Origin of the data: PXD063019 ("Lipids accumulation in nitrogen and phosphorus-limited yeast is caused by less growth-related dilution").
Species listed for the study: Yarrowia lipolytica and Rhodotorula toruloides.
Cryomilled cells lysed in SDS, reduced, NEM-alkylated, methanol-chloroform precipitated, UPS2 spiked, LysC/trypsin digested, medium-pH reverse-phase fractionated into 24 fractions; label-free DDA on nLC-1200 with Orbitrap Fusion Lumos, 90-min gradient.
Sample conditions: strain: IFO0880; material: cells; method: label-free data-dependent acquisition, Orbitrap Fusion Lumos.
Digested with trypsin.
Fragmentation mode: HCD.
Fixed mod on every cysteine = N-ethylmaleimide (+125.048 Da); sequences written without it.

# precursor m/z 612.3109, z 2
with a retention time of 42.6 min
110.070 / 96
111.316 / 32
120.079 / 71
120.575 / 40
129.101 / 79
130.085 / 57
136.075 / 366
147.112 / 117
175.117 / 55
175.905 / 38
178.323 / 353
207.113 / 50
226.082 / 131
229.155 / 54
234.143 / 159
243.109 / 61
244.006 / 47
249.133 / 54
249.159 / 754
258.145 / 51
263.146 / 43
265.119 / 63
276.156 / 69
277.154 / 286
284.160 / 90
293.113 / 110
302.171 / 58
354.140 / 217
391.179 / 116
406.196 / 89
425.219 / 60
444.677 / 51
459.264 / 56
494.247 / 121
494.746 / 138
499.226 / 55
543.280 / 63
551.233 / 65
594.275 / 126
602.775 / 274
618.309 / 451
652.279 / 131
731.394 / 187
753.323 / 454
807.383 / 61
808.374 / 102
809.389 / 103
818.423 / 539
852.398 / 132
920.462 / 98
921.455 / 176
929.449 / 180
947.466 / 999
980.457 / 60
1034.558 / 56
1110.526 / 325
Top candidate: IYESLGAVDEK (0.99)
Modifications: none
Monoisotopic mass: 1222.6081 Da
Precursor error: -0.7 ppm
Intensity explained: 55%
Cleavages seen: 8 of 10
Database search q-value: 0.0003
Observed mass: 1222.607 Da
Order not fixed by the main ion series: G6-V8
Matched peaks: 947.466 [y9]; 249.159 [a2]; 818.423 [y8]; 618.309 [y6]; 136.075 [immonium Y]; 1110.526 [y10]; 277.154 [b2]; 731.394 [y7]; 929.449 [y9-H2O]; 147.112 [y1]; 391.179 [y3]; 293.113 [YE internal]; 406.196 [b3]; 129.101 [y1-H2O]; 276.156 [y2]; 265.119 [YE-CO internal]; 543.280 [y5-H2O]; 130.085 [y1-NH3]; 258.145 [y2-H2O]